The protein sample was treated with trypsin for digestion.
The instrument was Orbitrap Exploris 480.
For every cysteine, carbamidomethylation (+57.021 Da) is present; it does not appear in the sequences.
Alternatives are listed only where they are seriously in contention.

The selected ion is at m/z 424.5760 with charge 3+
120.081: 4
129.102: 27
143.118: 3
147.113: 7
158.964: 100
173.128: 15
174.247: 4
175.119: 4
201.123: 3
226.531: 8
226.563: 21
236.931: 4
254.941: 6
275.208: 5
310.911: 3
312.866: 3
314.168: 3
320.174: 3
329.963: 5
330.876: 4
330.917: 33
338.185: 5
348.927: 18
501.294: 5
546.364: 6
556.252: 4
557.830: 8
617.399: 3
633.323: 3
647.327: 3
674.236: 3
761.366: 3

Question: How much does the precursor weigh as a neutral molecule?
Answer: Computed: 1270.706 Da. Method: (m/z − 1.00728) × 3.

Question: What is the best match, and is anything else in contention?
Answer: SLHMSVAASLKK (99%)

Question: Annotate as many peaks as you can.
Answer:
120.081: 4 [none]
129.102: 27 [y1-H2O]
143.118: 3 [none]
147.113: 7 [y1]
158.964: 100 [none]
173.128: 15 [a2]
174.247: 4 [none]
175.119: 4 [none]
201.123: 3 [b2]
226.531: 8 [none]
226.563: 21 [none]
236.931: 4 [none]
254.941: 6 [none]
275.208: 5 [y2]
310.911: 3 [none]
312.866: 3 [none]
314.168: 3 [none]
320.174: 3 [b3-H2O]
329.963: 5 [none]
330.876: 4 [none]
330.917: 33 [none]
338.185: 5 [b3]
348.927: 18 [none]
501.294: 5 [none]
546.364: 6 [y5]
556.252: 4 [b5]
557.830: 8 [none]
617.399: 3 [y6]
633.323: 3 [none]
647.327: 3 [none]
674.236: 3 [none]
761.366: 3 [none]